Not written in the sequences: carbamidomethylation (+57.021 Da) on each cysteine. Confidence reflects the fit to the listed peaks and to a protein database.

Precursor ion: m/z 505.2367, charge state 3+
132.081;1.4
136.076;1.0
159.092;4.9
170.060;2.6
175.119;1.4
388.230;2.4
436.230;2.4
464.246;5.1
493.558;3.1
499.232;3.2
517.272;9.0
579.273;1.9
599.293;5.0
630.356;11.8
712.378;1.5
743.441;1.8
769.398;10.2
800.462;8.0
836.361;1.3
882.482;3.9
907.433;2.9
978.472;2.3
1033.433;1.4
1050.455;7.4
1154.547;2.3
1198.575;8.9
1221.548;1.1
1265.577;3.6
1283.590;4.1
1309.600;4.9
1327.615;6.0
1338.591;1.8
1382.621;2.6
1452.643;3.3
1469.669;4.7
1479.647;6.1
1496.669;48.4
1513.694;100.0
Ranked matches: {"GLGYATADASATEMR": "60%", "another sequence or form": "40%"}
Measured neutral mass: 1512.688 Da
Fragment annotation:
132.081;1.4 <?>
136.076;1.0 <imm. Y>
159.092;4.9 <?>
170.060;2.6 <?>
175.119;1.4 <y1>
388.230;2.4 <?>
436.230;2.4 <?>
464.246;5.1 <?>
493.558;3.1 <?>
499.232;3.2 <precursor-H2O^3+>
517.272;9.0 <?>
579.273;1.9 <?>
599.293;5.0 <?>
630.356;11.8 <?>
712.378;1.5 <?>
743.441;1.8 <?>
769.398;10.2 <?>
800.462;8.0 <?>
836.361;1.3 <?>
882.482;3.9 <?>
907.433;2.9 <b10>
978.472;2.3 <b11>
1033.433;1.4 <?>
1050.455;7.4 <?>
1154.547;2.3 <?>
1198.575;8.9 <?>
1221.548;1.1 <?>
1265.577;3.6 <?>
1283.590;4.1 <?>
1309.600;4.9 <?>
1327.615;6.0 <?>
1338.591;1.8 <?>
1382.621;2.6 <?>
1452.643;3.3 <?>
1469.669;4.7 <?>
1479.647;6.1 <?>
1496.669;48.4 <?>
1513.694;100.0 <precursor>

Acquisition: The biological source of the sample is Homo sapiens. The sample: strain: Jurkat T cells with Raji B cells; material: cell lysate; extract: Strep-Tactin affinity purification of PD-1 complexes. The digest was prepared with trypsin. What were the spectra measured on? Orbitrap Fusion Lumos. Fragments with a clear isotope pattern were recalculated as singly charged ions.